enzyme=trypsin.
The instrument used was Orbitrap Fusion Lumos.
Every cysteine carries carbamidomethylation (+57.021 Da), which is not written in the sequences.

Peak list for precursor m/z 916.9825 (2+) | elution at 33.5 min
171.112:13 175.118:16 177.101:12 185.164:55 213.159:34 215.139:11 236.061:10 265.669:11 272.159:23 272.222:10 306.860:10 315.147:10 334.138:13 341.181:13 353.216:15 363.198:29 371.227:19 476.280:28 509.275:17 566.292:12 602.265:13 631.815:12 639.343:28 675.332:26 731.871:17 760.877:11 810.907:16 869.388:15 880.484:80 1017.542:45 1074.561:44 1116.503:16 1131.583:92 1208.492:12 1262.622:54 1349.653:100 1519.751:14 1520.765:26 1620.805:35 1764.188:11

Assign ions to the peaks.
175.118 [y1+ +R], 363.198 [y3+ +ST], 476.280 [y4+ +L], 639.343 [y5+ +Y], 880.484 [y8+ +GAL], 1017.542 [y9+ +H], 509.275 [y9++], 1074.561 [y10+ +G], 1131.583 [y11+ +G], 566.292 [y11++], 1262.622 [y12+ +M], 631.815 [y12++], 1349.653 [y13+ +S], 675.332 [y13++], 731.871 [y14++ +L], 1519.751 [y15+ +G], 1620.805 [y16+ +T], 810.907 [y16++], 213.159 [b2+ +VI], 371.227 [b4+ +TG], 353.216 [b4-H2O+], 185.164 [a2+], 171.112 [internal-GL], 215.139 [internal-IT], 272.159 [internal-ITG]

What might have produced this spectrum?
VITGLSMGGHGALYLSTR
Estimated confidence: very strong

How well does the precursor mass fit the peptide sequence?
The computed m/z is 916.9880; the error is therefore -6.0 ppm.